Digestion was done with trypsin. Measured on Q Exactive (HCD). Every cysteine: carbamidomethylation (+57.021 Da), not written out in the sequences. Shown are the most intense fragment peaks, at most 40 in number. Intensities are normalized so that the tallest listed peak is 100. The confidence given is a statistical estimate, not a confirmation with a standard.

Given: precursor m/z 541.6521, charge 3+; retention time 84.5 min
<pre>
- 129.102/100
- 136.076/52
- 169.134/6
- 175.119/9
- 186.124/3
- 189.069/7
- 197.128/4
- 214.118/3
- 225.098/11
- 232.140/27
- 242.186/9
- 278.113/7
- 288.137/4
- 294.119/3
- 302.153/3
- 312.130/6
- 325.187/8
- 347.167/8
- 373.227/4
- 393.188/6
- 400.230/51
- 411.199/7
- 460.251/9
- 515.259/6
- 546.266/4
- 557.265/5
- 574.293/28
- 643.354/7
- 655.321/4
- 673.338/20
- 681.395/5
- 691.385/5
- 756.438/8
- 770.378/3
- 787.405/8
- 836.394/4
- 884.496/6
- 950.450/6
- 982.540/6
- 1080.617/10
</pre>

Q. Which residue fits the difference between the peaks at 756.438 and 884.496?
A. Between the peaks lies a gap of 128.058, matching glutamine (Q), for which the residue mass is 128.059.

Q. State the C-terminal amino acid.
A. Arginine, R.

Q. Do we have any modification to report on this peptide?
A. No, none.

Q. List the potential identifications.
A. LKMGLPVQLKDPQR (confident, 99%)

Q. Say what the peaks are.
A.
y1	175.12
b2	242.19
int. MGL	302.15
int. PVQ	325.19
b3	373.23
y3	400.23
y4	515.26
y5	643.35
int. PVQLKD	681.40
y12 2+	691.39
y6	756.44
y7	884.50
y9	1080.62
Further peaks fit a co-eluting peptide: SHSVYVYNVNLDGR (3+, m/z 541.60): b2 225.10, y2 232.14, b3 312.13, y3 347.17, b4 411.20, y4 460.25, y5 574.29, y7 787.41, b7 836.39